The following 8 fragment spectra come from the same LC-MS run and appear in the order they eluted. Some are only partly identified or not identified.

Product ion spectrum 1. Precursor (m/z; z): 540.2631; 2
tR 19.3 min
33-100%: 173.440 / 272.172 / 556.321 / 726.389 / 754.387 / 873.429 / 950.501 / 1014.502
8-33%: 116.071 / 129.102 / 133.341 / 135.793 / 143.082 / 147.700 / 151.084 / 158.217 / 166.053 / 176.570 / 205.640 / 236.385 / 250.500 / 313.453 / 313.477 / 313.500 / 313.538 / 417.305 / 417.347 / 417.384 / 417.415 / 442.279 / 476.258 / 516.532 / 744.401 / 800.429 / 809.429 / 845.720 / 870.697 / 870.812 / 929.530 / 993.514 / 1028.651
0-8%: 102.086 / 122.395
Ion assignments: -
Top hit: not identified

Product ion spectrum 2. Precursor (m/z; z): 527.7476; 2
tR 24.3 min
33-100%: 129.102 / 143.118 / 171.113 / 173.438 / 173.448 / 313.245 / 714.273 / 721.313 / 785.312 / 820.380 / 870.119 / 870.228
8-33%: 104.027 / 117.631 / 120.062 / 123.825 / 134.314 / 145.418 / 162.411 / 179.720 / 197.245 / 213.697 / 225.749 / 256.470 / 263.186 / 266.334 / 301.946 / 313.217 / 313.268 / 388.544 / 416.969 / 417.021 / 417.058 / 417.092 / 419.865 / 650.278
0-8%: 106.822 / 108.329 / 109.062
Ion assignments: -
Top hit: no reliable match

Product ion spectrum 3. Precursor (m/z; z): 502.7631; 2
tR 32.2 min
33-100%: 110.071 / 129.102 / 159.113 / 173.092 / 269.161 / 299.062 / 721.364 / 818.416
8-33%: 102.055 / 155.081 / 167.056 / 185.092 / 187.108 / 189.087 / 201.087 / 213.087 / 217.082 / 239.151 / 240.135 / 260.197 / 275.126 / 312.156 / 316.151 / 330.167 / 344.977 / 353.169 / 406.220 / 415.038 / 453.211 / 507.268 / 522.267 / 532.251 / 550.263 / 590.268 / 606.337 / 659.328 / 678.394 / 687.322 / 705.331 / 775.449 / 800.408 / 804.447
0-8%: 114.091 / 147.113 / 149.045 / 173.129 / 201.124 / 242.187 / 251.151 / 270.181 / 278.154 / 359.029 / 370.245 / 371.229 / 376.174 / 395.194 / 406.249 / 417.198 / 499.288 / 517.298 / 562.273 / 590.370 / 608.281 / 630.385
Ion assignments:
- y2+ +HL, 269.161
- y3+ +H, 406.220
- y4+ +T, 507.268
- y5+ +V, 606.337
- y6+ +D, 721.364
- y7+ +P, 818.416
- b2+ +SV, 187.108
- y1-H2O+, 114.091
- y2-H2O+, 251.151
- y7-H2O+, 800.408
- a2+, 159.113
- internal VPD, 312.156
- internal DVT, 316.151
- internal THH, 376.174
- internal DVTH, 453.211
- internal PDVTH, 550.263
- internal PDVTHH, 687.322
- Imm-H, 110.071
Top hit: SVPDVTHHL (near certain)
Precursor mass error: +2.9 ppm; Backbone bonds with an ion: 6 of 8; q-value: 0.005; Protein match: Zinc finger protein 410 (ZNF410, Q86VK4); Protein's organism: Homo sapiens

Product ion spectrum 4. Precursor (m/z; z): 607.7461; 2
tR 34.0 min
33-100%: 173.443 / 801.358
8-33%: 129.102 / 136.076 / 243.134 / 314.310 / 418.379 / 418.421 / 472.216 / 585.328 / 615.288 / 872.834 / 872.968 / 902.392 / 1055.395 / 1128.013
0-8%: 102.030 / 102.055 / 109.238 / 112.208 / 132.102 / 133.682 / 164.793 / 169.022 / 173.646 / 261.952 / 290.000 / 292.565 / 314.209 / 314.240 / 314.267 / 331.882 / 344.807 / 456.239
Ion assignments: -
Top hit: no reliable match

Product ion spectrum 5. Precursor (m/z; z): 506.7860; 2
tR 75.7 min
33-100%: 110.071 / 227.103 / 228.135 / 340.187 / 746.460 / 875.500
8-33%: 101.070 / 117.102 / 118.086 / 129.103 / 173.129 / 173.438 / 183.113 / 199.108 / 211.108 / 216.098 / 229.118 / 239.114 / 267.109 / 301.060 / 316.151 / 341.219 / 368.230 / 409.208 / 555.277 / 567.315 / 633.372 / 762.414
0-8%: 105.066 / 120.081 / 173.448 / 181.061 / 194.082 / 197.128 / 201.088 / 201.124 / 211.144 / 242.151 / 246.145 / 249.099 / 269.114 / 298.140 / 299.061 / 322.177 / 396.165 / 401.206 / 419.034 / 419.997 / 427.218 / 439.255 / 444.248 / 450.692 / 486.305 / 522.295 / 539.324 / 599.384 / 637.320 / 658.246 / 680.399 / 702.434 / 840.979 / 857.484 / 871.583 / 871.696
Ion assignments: -
Top hit: none found

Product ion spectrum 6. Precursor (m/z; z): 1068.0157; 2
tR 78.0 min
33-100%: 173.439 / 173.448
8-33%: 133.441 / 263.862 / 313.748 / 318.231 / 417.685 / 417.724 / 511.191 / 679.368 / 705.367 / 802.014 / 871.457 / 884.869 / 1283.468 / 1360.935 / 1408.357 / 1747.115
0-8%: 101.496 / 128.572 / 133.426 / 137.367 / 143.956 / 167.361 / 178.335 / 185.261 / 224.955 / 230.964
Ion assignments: -
Top hit: no confident match

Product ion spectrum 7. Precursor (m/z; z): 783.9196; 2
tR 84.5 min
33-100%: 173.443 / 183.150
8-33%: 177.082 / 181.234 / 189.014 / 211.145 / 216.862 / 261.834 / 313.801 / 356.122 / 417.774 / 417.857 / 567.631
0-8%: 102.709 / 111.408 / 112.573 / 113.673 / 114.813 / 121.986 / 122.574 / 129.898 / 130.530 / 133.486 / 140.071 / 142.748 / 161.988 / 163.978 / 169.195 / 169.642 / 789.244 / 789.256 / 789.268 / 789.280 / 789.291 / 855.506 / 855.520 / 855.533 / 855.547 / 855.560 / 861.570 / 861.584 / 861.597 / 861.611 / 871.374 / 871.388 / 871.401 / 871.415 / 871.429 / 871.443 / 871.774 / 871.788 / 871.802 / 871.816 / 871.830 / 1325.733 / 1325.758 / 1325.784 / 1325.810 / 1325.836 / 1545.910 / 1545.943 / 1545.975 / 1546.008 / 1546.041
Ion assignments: -
Top hit: no peptide assigned

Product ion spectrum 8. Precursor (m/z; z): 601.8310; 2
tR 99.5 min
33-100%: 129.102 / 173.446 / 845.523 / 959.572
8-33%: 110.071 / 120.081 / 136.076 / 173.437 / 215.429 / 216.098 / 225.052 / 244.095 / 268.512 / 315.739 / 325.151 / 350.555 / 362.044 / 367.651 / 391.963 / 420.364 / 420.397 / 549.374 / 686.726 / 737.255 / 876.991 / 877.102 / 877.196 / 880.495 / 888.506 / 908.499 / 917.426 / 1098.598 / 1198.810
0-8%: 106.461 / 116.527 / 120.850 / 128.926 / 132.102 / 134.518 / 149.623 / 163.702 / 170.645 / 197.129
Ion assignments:
- y1+ +L, 132.102
- y7+, 845.523
- y8+ +N, 959.572
- b2+ +NE, 244.095
- b8+, 908.499
- a2+, 216.098
- Imm-Y, 136.076
Top hit: NENPLRALYL (likely)

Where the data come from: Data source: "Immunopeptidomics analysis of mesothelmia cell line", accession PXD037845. Sample source (organism): Homo sapiens. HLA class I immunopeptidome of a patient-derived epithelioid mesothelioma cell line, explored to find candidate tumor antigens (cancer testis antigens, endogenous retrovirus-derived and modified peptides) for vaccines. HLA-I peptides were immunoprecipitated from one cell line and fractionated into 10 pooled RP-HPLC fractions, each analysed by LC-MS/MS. Measurement was carried out with no protease digestion. The instrument used was Orbitrap Fusion.